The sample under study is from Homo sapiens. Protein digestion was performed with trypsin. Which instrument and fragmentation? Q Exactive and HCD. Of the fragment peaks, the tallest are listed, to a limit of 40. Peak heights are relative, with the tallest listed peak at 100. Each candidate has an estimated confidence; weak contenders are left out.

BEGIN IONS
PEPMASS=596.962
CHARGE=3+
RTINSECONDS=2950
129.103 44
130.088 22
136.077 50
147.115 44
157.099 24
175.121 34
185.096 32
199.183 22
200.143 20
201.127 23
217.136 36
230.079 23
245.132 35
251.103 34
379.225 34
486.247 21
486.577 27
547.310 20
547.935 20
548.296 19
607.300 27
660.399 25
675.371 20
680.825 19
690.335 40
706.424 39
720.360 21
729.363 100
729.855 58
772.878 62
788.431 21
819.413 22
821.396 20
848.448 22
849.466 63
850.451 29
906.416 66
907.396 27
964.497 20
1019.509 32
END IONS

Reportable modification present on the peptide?
Modifications to report: none.

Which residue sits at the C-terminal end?
Arginine (R).

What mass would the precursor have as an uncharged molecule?
The calculation (m/z − 1.00728) × 3 returns 1787.864 Da.

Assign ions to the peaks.
175.12	y1 +R
486.25	y4 +SHS
690.34	y6 +GF
906.42	y8 +SE
1019.51	y9 +L
607.30	y11++ +GH
680.83	y12++ +F
729.36	y13++ +P
486.58	y13+++
772.88	y14++ +S
821.40	y15++ +P
547.94	y15+++
245.13	b2 +FP
720.36	y13-H2O++
217.14	a2

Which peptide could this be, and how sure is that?
#1 FPSPFGHLSEGFSHSR, 0.99